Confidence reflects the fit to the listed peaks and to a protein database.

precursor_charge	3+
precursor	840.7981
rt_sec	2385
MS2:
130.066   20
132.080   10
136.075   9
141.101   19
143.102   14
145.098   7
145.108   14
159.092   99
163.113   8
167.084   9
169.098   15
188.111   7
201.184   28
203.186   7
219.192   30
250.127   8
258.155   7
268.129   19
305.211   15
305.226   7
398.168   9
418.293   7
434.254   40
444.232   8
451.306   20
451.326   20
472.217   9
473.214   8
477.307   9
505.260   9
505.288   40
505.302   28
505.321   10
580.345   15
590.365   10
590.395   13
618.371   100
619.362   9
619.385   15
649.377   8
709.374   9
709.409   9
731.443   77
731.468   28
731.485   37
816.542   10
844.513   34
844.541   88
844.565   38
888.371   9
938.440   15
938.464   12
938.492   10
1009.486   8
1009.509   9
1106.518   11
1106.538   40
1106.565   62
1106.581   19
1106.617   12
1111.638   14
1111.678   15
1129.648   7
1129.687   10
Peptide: [iTRAQ8plex]-EAIILPSTWVPAGGDEEK[iTRAQ8plex]
How sure: 99%
Lower-ranked matches: none in contention
Modifications: an iTRAQ 8-plex tag on the N-terminus and an iTRAQ 8-plex tag on K18
Formula: C100[13C]14H182N26[15N]2O35
Monoisotopic mass: 2519.3733 Da
Error: -0.3 ppm
Bonds covered: 11 of 17
Protein match: Cupin type-1 domain-containing protein (Ahy_A03g016839, A0A445E4H2)
Residues: 467-484
Measured neutral mass: 2519.372 Da
Order taken from the database: P6-T8, W9-V10, G13-D15
Interpreted peaks:
y1+ +K[iTRAQ8plex]	451.326
y3+ +EE	709.409
y6+ +GGD	938.464
y7+ +A	1009.509
y7++	505.260
y8+ +P	1106.565
b1+ +[iTRAQ8plex]-E	434.254
b2+ +A	505.288
b3+ +I	618.371
b4+ +I	731.468
b5+ +L	844.541
b8+ +PST	1129.687
b8-H2O+	1111.678
a2+	477.307
int PA-CO	141.101
int PA	169.098
int PAGGD	398.168
int PSTW	472.217
immonium W	159.092
cleaved tag	305.211

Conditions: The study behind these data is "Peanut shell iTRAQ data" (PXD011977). Sample origin: Arachis hypogaea. Experimental condition: run type: fraction series; material: shell; extract: high-pH reversed-phase peptide fraction; itraq channels: mixed treatment conditions. Protease: trypsin. MS/MS acquired on TripleTOF 5600.